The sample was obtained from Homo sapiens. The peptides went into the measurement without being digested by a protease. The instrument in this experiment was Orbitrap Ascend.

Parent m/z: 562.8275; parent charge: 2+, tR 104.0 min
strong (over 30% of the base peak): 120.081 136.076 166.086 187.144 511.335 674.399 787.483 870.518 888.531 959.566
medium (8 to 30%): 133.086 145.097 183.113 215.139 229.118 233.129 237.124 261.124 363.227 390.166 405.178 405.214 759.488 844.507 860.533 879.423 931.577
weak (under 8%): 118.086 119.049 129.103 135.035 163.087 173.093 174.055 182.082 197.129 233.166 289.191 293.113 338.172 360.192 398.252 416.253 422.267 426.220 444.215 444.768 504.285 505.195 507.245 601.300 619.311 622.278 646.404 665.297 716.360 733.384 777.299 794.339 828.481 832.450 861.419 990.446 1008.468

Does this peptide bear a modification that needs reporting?
No, nothing to report.

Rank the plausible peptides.
RQLLYITAF, 99%

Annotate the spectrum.
b7-H2O 870.52
b5 674.40
b6 787.48
b7 888.53
immonium F 120.08
internal-IT-CO 187.14
y1 166.09
immonium Y 136.08
b4 511.34
b8 959.57
y2 237.12
a8 931.58
a6 759.49
internal-IT 215.14
a7 860.53
internal-TA-CO 145.10
internal-IT-H2O 197.13
a5 646.40
b7++ 444.77
b3 398.25
internal-TA 173.09
y3 338.17

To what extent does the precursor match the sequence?
Theoretical m/z = 562.8268, thus error = +1.3 ppm.